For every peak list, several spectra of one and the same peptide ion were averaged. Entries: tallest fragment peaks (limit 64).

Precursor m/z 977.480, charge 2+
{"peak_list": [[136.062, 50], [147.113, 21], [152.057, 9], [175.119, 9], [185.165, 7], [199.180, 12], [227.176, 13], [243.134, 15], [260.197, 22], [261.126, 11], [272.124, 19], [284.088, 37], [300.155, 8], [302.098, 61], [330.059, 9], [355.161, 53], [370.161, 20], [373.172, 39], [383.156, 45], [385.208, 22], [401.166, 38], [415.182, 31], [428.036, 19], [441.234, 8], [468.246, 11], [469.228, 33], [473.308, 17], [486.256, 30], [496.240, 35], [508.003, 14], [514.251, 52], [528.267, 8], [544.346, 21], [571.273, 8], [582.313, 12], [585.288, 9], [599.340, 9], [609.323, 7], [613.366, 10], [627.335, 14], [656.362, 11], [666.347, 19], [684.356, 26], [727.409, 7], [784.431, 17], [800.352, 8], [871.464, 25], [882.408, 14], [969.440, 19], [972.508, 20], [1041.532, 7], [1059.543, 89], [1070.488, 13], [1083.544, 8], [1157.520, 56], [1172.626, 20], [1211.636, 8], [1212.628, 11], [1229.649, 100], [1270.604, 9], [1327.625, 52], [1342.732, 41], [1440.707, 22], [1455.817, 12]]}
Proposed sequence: EGDVLLGISTSGNS(+79.97)ANVIK - very strong, 99%
Modifications: phosphorylation on S14
Molecular formula: C79H137N22O33P
Theoretical neutral mass: 1952.9456 Da
Intensity explained: 74%
Backbone bonds with an ion: 13 of 18
Explained peaks:
* 147.113 = y1
* 260.197 = y2
* 473.308 = y4
* 544.346 = y5
* 882.408 = y8
* 969.440 = y9
* 1070.488 = y10
* 1157.520 = y11
* 1270.604 = y12
* 1327.625 = y13
* 1440.707 = y14
* 302.098 = b3
* 401.166 = b4
* 514.251 = b5
* 627.335 = b6
* 684.356 = b7
* 613.366 = y6-H3PO4
* 727.409 = y7-H3PO4
* 784.431 = y8-H3PO4
* 871.464 = y9-H3PO4
* 972.508 = y10-H3PO4
* 1059.543 = y11-H3PO4
* 1172.626 = y12-H3PO4
* 1229.649 = y13-H3PO4
* 1342.732 = y14-H3PO4
* 1455.817 = y15-H3PO4
* 284.088 = b3-H2O
* 383.156 = b4-H2O
* 496.240 = b5-H2O
* 609.323 = b6-H2O
* 666.347 = b7-H2O
* 373.172 = a4
* 486.256 = a5
* 599.340 = a6
* 656.362 = a7
* 199.180 = internal LL-CO
* 227.176 = internal LL
* 272.124 = internal GDV
* 385.208 = internal GDVL

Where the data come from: The sample is from Escherichia coli. Acquired with HCD fragmentation.